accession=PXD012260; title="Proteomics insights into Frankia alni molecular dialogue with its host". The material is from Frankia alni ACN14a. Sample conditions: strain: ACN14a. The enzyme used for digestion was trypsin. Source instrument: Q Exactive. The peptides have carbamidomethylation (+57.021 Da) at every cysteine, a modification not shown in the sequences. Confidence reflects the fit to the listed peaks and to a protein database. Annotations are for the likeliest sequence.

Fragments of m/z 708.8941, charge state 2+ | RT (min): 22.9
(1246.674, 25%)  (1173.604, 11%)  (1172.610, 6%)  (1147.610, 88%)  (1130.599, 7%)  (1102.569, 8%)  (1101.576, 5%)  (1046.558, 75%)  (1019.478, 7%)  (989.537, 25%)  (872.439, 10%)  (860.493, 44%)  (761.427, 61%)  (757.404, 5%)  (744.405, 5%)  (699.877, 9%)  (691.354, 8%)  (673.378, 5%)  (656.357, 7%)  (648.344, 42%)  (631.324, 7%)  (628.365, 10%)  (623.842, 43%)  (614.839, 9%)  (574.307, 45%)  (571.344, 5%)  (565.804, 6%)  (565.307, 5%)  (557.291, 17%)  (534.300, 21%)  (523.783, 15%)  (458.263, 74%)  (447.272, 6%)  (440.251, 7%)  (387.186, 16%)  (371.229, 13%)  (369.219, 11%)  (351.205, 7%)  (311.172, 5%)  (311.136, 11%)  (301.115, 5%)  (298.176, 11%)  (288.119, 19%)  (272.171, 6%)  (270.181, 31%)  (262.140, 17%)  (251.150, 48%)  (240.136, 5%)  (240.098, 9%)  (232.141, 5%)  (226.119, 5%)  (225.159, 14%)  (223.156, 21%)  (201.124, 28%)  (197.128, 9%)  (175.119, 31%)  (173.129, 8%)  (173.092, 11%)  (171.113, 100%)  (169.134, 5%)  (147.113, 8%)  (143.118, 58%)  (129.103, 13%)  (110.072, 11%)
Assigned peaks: 175.119 = y1+ +R, 534.300 = y5+, 648.344 = y6+ +N, 761.427 = y7+ +L, 860.493 = y8+ +V, 989.537 = y9+ +E, 1046.558 = y10+ +G, 523.783 = y10++, 1147.610 = y11+ +T, 574.307 = y11++, 1246.674 = y12+ +V, 623.842 = y12++, 673.378 = y13++ +V, 171.113 = b2+ +AV, 270.181 = b3+ +V, 371.229 = b4+ +T, 557.291 = b6+ +GE, 656.357 = b7+ +V, 744.405 = y7-NH3+, 565.307 = y11-H2O++, 614.839 = y12-H2O++, 143.118 = a2+, 628.365 = a7+, 173.129 = internal VT-CO, 201.124 = internal VT, 288.119 = internal TGE, 387.186 = internal VTGE, 565.804 = y11-H2O++ isotope
Peptide call: AVVTGEVLNGSSKR
Match probability: 0.99
PTMs: none
Molecular formula: C59H105N19O21
Precursor mass error: +0.3 ppm
Bond coverage: 10 of 13
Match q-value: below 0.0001
Organism: Frankia alni
Order taken from the database: G10-K13